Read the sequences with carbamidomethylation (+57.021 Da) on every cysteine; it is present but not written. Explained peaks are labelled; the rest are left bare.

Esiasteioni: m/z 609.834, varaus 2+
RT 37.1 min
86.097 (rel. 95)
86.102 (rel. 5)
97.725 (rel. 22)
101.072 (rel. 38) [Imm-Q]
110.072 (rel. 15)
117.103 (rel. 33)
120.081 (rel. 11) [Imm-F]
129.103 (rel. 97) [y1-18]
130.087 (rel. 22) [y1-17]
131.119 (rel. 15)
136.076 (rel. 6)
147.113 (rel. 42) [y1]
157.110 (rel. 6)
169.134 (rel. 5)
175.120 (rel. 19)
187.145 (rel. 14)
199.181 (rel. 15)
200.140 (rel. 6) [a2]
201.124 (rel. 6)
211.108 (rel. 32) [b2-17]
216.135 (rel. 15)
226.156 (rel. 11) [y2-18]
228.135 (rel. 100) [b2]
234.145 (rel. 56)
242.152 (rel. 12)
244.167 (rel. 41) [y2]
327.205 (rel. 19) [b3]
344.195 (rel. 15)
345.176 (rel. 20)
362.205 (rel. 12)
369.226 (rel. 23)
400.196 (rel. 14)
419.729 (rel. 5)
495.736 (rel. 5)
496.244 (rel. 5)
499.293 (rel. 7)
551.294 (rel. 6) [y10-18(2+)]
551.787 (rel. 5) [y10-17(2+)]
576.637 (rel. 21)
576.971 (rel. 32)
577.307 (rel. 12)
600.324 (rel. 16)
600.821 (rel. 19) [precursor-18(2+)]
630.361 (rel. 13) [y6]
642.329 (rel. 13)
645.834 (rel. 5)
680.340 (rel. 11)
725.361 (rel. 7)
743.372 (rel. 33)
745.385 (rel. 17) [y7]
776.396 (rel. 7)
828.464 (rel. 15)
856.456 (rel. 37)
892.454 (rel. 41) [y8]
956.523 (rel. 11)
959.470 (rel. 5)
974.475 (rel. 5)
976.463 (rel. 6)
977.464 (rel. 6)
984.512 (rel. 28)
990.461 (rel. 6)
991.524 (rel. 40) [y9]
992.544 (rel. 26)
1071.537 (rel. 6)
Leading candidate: VQVFDSNGKPK (0.99)
Mods: none
Formula: C54H87N15O17
Theoretical neutral mass: 1217.6404 Da
Share of listed intensity explained: 43%
Cleavages seen: 6 of 10
Protein: Orn/DAP/Arg decarboxylase 2 N-terminal domain-containing protein (NEMVEDRAFT_v1g237274, A7SHW6)
Precursor neutral mass: 1217.653 Da
Order not shown by the fragments: V1-Q2, S6-K9

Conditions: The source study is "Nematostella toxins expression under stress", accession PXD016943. Sample origin: Nematostella vectensis. Conditions of this sample: material: whole polyps (3 females pooled); strain: North Carolina population; treatment: control (20 °C, normal conditions). Enzyme: trypsin. Instrument used: Q Exactive. Fragmentation used: HCD.